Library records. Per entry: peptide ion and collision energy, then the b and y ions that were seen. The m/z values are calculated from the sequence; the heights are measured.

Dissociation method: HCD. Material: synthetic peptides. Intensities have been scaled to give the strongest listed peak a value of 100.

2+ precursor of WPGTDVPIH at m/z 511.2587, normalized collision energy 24
mz=156.077; I=50; label=y1
mz=269.161; I=2; label=y2
mz=284.139; I=16; label=b2
mz=341.161; I=3; label=b3
mz=366.214; I=58; label=y3
mz=418.219; I=100; label=y8^2
mz=465.282; I=22; label=y4
mz=557.235; I=7; label=b5
mz=580.309; I=11; label=y5
mz=656.304; I=8; label=b6
mz=681.357; I=27; label=y6
mz=738.378; I=40; label=y7
mz=835.431; I=64; label=y8
mz=866.441; I=19; label=b8

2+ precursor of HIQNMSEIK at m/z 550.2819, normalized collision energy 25
mz=147.113; I=40; label=y1
mz=251.150; I=80; label=b2
mz=260.197; I=60; label=y2
mz=840.367; I=60; label=b7
mz=849.413; I=100; label=y7
mz=953.451; I=20; label=b8
mz=962.498; I=40; label=y8

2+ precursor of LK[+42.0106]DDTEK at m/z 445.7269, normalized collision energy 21
mz=147.113; I=16; label=y1
mz=276.155; I=2; label=y2
mz=284.197; I=45; label=b2
mz=377.203; I=17; label=y3
mz=389.185; I=13; label=y6^2
mz=399.224; I=3; label=b3
mz=492.230; I=6; label=y4
mz=514.251; I=7; label=b4
mz=607.257; I=100; label=y5
mz=744.341; I=3; label=b6
mz=777.362; I=53; label=y6

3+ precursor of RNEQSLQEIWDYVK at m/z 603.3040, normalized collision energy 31
mz=147.113; I=13; label=y1
mz=246.181; I=8; label=y2
mz=264.630; I=6; label=b4^2
mz=271.151; I=3; label=b2
mz=308.146; I=14; label=b5^2
mz=355.679; I=11; label=y5^2
mz=364.688; I=3; label=b6^2
mz=400.194; I=10; label=b3
mz=409.245; I=17; label=y3
mz=412.221; I=6; label=y6^2
mz=428.717; I=5; label=b7^2
mz=493.239; I=11; label=b8^2
mz=524.271; I=24; label=y4
mz=528.253; I=28; label=b4
mz=540.772; I=1; label=y8^2
mz=615.284; I=100; label=b5
mz=642.820; I=2; label=b10^2
mz=710.351; I=78; label=y5
mz=728.369; I=58; label=b6
mz=823.435; I=32; label=y6
mz=856.427; I=20; label=b7
mz=952.477; I=38; label=y7
mz=985.470; I=32; label=b8
mz=1080.536; I=25; label=y8
mz=1098.554; I=4; label=b9
mz=1193.620; I=2; label=y9

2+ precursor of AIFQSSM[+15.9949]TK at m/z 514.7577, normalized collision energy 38
mz=147.113; I=16; label=y1
mz=185.128; I=56; label=b2
mz=248.160; I=30; label=y2
mz=332.197; I=6; label=b3
mz=395.196; I=20; label=y3
mz=479.239; I=3; label=y8^2
mz=482.228; I=28; label=y4
mz=569.260; I=100; label=y5
mz=634.320; I=6; label=b6
mz=697.319; I=27; label=y6
mz=844.387; I=37; label=y7

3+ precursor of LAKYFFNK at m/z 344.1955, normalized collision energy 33
mz=147.113; I=39; label=y1
mz=185.128; I=4; label=b2
mz=261.156; I=100; label=y2
mz=313.223; I=2; label=b3
mz=408.224; I=85; label=y3
mz=423.729; I=9; label=y6^2
mz=476.287; I=5; label=b4
mz=555.293; I=49; label=y4
mz=623.355; I=2; label=b5
mz=718.356; I=66; label=y5
mz=846.451; I=4; label=y6